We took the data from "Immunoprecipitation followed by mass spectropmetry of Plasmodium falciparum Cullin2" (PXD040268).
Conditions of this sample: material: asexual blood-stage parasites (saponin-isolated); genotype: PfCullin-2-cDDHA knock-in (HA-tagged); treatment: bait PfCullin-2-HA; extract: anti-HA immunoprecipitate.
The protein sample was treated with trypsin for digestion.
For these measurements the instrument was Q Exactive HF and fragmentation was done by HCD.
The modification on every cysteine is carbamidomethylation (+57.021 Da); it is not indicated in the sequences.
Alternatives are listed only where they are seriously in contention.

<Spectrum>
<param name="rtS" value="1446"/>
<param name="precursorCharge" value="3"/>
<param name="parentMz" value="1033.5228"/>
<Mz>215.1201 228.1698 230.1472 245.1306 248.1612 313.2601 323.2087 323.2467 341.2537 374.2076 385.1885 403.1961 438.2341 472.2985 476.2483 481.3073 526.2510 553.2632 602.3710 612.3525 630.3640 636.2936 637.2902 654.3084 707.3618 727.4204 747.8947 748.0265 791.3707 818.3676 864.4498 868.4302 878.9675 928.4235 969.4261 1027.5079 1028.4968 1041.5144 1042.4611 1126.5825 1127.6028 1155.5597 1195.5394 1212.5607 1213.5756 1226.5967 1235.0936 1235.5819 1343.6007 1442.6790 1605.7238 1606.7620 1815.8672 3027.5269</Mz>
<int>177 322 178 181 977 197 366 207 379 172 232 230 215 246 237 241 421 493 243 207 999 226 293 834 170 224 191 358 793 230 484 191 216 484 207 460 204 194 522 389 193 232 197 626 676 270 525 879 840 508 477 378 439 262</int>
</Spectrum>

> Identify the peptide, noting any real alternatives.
{"KVIMSAPPKDDTPIYVMGINHHQYDTK": "99%"}

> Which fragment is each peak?
248.1612 (y(2)+), 526.2510 (y(4)+), 654.3084 (y(5)+), 791.3707 (y(6)+), 928.4235 (y(7)+), 1042.4611 (y(8)+), 1155.5597 (y(9)+), 1212.5607 (y(10)+), 1343.6007 (y(11)+), 1442.6790 (y(12)+), 1605.7238 (y(13)+), 1815.8672 (y(15)+), 1235.0936 (y(21)++), 228.1698 (b(2)+), 341.2537 (b(3)+), 472.2985 (b(4)+), 630.3640 (b(6)+), 727.4204 (b(7)+), 230.1472 (y(2)-H2O+), 636.2936 (y(5)-H2O+), 637.2902 (y(5)-NH3+), 1195.5394 (y(10)-NH3+), 1226.5967 (y(21)-NH3++), 323.2467 (b(3)-H2O+), 612.3525 (b(6)-H2O+), 313.2601 (a(3)+), 602.3710 (a(6)+), 1027.5079 (prec-H2O+++), 245.1306 (internal IM), 323.2087 (internal PPK), 374.2076 (internal PIY), 438.2341 (internal PPKD), 553.2632 (internal PPKDD)

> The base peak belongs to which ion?
m/z 630.3640, ion b(6)+, the first 6 residues (KVIMSA), charge 1+.

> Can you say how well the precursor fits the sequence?
+3.2 ppm, based on a calculated m/z of 1033.5194.

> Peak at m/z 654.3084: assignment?
m/z 654.3084 represents y(5)+, namely the last 5 residues (QYDTK), charge 1+.